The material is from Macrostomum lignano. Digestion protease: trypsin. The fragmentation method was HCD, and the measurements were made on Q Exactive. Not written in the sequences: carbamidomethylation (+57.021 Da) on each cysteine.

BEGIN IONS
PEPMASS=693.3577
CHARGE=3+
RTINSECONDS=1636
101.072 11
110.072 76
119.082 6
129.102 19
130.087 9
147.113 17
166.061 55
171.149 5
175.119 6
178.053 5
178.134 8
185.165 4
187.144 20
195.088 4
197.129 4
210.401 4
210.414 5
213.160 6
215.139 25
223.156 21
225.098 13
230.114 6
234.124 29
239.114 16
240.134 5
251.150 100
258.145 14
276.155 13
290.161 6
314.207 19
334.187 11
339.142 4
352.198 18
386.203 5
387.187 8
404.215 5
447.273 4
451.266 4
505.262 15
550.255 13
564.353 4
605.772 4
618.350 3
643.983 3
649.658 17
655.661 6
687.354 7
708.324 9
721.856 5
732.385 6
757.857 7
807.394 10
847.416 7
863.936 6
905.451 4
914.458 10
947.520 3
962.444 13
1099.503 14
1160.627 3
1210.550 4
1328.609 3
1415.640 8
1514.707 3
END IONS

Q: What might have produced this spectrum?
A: IHTIVVSTQHDDNITQEK [0.99]

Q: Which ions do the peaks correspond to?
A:
m/z 147.113: y1
m/z 276.155: y2
m/z 404.215: y3
m/z 505.262: y4
m/z 618.350: y5
m/z 732.385: y6
m/z 847.416: y7
m/z 962.444: y8
m/z 1099.503: y9
m/z 550.255: y9++
m/z 1328.609: y11
m/z 1415.640: y12
m/z 708.324: y12++
m/z 1514.707: y13
m/z 757.857: y13++
m/z 807.394: y14++
m/z 863.936: y15++
m/z 914.458: y16++
m/z 655.661: y17+++
m/z 251.150: b2
m/z 352.198: b3
m/z 564.353: b5
m/z 129.102: y1-H2O
m/z 130.087: y1-NH3
m/z 258.145: y2-H2O
m/z 386.203: y3-H2O
m/z 387.187: y3-NH3
m/z 605.772: y10-NH3++
m/z 905.451: y16-H2O++
m/z 334.187: b3-H2O
m/z 447.273: b4-H2O
m/z 721.856: b13-H2O++
m/z 223.156: a2
m/z 687.354: prec-H2O+++
m/z 185.165: int. IV-CO
m/z 187.144: int. TI-CO
m/z 197.129: int. TI-H2O
m/z 213.160: int. IV
m/z 215.139: int. TI
m/z 230.114: int. TQ
m/z 239.114: int. HT
m/z 314.207: int. TIV
m/z 451.266: int. HTIV
m/z 101.072: imm Q
m/z 110.072: imm H